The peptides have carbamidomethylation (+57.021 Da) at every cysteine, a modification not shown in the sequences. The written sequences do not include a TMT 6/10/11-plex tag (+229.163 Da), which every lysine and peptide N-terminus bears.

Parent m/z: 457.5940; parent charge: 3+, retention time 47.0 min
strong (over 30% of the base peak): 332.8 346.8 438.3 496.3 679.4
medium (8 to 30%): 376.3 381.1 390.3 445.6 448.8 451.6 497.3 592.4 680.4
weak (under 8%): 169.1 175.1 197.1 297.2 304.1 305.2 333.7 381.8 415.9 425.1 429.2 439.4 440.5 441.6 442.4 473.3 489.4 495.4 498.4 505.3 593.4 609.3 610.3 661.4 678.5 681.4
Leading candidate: EHPVSSEK
Probability: 0.99
Modifications: only the fixed ones | Share of listed intensity explained: 48% | Bonds covered: 5 of 7 | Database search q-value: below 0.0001 | Protein: G protein-regulated inducer of neurite outgrowth 1 (GPRIN1, Q7Z2K8) | Neutral mass: 1369.760 Da | Order not shown by the fragments: E1-H2, P3-V4
Fragment ions:
mz,ion
346.8,b4^2+
376.3,y1
438.3,y6^2+
451.6,precursor-H2O^3+
496.3,b2
497.3,b2 isotope
505.3,y2
592.4,y3
661.4,y4-H2O
679.4,y4
680.4,y4 isotope

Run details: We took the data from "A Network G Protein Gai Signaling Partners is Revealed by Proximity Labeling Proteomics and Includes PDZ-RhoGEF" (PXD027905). The sample was prepared from Homo sapiens. Proteins were subjected to digestion with trypsin. The measurements used Orbitrap Fusion as the mass spectrometer and CID for fragmentation. The fragment scans are low resolution (about ±0.5 m/z).